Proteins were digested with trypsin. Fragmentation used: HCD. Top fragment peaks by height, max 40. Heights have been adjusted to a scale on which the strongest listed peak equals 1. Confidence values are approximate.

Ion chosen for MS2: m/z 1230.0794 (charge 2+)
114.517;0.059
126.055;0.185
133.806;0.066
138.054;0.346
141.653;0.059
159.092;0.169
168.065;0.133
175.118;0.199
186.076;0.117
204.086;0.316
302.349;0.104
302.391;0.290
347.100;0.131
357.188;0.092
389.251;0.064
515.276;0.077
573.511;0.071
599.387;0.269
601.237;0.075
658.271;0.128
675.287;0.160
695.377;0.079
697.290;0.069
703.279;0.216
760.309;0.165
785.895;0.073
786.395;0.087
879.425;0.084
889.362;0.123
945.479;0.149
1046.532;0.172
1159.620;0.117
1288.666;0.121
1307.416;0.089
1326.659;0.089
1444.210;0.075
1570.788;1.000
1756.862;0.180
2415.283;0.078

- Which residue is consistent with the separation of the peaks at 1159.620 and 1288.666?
  A gap of 129.046 fits glutamate (E), residue mass 129.043.

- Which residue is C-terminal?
  Arginine [R].

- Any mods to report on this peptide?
  Yes, the peptide bears carbamidomethylation on C2 and carbamidomethylation on C15.

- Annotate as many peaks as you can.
  y1 = 175.118 | y3 = 389.251 | y5 = 599.387 | y8 = 945.479 | y9 = 1046.532 | y10 = 1159.620 | y11 = 1288.666 | y14 = 1570.788 | y14^2 = 785.895 | y15 = 1756.862 | b3 = 347.100 | b6 = 703.279 | b7 = 889.362 | a6 = 675.287 | LGW internal = 357.188 | imm(W) = 159.092 | y14^2 isotope = 786.395

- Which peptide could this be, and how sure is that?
  1) AC(+57.02)DLGWWPNAELTGC(+57.02)EPITIR, probability 0.99

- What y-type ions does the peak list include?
  y1, y3, y5, y8, y9, y10, y11, y14 and y15.